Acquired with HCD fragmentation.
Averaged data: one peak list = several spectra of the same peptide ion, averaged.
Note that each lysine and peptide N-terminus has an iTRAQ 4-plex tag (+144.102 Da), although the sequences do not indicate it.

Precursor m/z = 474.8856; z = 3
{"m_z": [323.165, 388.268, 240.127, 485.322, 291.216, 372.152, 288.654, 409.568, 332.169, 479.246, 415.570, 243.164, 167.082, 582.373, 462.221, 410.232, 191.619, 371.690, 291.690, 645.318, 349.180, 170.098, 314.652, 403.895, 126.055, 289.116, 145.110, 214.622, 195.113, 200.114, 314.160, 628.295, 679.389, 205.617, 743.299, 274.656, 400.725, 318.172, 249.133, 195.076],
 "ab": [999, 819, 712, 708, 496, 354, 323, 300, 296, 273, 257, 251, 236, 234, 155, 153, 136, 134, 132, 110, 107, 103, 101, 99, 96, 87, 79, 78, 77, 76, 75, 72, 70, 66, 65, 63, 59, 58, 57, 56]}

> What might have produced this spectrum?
{"QHS[Phospho]S[Phospho]PPPPK": "98%"}

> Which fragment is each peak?
388.268 y2, 240.127 b3-H3PO4²⁺, 485.322 y3, 291.216 y1, 372.152 b5-H3PO4²⁺, 479.246 b3-H3PO4, 243.164 y3²⁺, 582.373 y4, 410.232 b2, 291.690 y4²⁺, 289.116 b3²⁺, 145.110 whole tag, 195.113 internal PP, 205.617 b2²⁺, 743.299 b5-H3PO4

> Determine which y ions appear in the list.
y1, y2, y3 and y4.

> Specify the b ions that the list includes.
b2 and b3.

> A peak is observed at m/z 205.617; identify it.
The ion b2²⁺ gives the peak at m/z 205.617; it corresponds to the first 2 residues (QH), charge 2+.

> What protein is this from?
Membrane-anchored junction protein (Majin, Q9D992), residues 222 to 230.